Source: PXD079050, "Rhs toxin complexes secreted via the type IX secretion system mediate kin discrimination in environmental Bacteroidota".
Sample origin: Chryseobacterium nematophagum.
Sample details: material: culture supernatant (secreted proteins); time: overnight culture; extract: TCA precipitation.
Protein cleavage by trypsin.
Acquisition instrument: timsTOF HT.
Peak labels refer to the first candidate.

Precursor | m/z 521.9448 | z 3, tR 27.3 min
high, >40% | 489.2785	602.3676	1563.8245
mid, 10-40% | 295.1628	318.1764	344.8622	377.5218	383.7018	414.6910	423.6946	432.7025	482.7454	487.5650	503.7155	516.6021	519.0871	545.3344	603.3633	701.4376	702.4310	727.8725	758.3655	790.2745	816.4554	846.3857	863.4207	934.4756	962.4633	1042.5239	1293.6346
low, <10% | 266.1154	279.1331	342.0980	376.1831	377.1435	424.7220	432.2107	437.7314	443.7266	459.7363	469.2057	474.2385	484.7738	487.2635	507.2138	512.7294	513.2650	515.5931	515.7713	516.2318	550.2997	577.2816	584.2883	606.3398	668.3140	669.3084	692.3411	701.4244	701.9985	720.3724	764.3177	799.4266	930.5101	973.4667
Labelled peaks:
- 489.28: y4
- 602.37: y5 +I
- 701.42: y6 +V
- 816.46: y7 +D
- 930.51: y8 +N
- 487.26: b4
- 432.21: b7^2+ +FND
- 962.46: b8 +V
- 799.43: y7-NH3
- 846.39: b7-NH3
- 423.69: b7-NH3^2+
- 934.48: a8
- 1563.82: prec
- 377.14: int. FND
Best match: SRDKFNDVILNSR
Assignment confidence: 0.99
Molecular formula: C66H110N22O22; Precursor error: -2.5 ppm; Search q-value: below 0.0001; Taxon: Chryseobacterium nematophagum; Observed mass: 1562.813 Da; Residues whose order the peaks leave open: S1-K4, L10-R13